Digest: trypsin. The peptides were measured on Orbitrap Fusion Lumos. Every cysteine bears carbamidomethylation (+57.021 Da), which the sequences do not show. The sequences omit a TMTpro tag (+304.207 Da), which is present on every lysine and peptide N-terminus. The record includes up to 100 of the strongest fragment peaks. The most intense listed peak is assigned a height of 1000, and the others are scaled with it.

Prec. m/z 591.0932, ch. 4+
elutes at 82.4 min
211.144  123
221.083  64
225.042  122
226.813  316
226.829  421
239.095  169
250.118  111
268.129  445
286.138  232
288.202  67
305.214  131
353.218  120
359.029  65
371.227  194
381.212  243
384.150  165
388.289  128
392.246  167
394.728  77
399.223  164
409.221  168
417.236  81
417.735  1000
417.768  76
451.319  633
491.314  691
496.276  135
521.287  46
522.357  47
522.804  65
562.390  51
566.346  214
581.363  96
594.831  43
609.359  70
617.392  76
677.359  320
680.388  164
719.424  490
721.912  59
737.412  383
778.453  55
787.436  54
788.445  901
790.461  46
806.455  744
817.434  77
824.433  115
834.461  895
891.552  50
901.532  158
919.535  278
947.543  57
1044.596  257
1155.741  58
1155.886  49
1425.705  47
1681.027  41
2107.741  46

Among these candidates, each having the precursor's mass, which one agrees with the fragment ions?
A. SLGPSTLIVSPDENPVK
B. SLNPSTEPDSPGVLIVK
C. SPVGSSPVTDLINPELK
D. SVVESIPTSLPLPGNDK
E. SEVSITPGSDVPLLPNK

D, peptide SVVESIPTSLPLPGNDK.

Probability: 99%
Identified fragments: 211.144 is int IP, 268.129 is int PTS-18, 286.138 is int PTS, 305.214 is cleaved tag, 384.150 is int PGND, 392.246 is b1, 399.223 is int SIPT, 409.221 is y5-17^2, 417.735 is y5^2, 451.319 is y1, 491.314 is b2, 496.276 is int PTSLP, 522.804 is y7^2, 562.390 is a3, 566.346 is y2, 609.359 is int PTSLPL, 680.388 is y3, 719.424 is b4, 721.912 is y11^2, 737.412 is y4, 778.453 is y12^2, 788.445 is b5-18, 806.455 is b5, 817.434 is y5-17, 834.461 is y5, 901.532 is b6-18, 919.535 is b6, 947.543 is y6, 1044.596 is y7